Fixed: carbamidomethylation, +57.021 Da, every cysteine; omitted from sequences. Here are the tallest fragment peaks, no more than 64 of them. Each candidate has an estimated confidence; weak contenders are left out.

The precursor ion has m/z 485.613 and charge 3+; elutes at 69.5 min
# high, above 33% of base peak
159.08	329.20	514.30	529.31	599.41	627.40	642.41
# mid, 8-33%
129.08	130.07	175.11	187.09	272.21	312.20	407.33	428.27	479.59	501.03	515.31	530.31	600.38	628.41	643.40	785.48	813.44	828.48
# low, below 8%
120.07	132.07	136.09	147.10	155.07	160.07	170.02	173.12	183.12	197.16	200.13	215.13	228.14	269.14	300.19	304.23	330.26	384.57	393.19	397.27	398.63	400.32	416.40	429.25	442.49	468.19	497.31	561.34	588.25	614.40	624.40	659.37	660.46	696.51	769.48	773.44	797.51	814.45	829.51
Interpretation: RGSVNIWITVPGR
ID confidence: 99%
Calculated mass: 1453.8154 Da; Share of listed intensity explained: 68%; Cleavages seen: 7 of 12; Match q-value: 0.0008; Protein: Succinyl-diaminopimelate desuccinylase (dapE, A0A7Y7UQL2); Stretches of unproven order: R1-V4, N5-I6, P11-G12
Peaks accounted for: [(175.11, "y1 +R"), (329.20, "y3 +PG"), (428.27, "y4 +V"), (529.31, "y5 +T"), (642.41, "y6 +I"), (828.48, "y7 +W"), (400.32, "b4"), (627.40, "b6 +NI"), (813.44, "b7 +W"), (407.33, "b7 2+"), (312.20, "y3-NH3"), (624.40, "y6-H2O"), (197.16, "b2-NH3"), (129.08, "a1"), (514.30, "b5 or b9 2+"), (479.59, "prec-H2O 3+"), (159.08, "imm(W)"), (429.25, "y4 iso1"), (530.31, "y5 iso1"), (628.41, "b6 iso1"), (643.40, "y6 iso1"), (814.45, "b7 iso1"), (829.51, "y7 iso1")]

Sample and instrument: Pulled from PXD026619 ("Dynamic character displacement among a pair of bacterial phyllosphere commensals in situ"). Organisms in this study: Rhizobium sp. Leaf68 and Sphingomonas sp. Leaf257. Proteolytic enzyme: trypsin. Mass spectrometer Orbitrap Fusion, fragmentation HCD. MS2 resolution: low (0.5 m/z tolerance).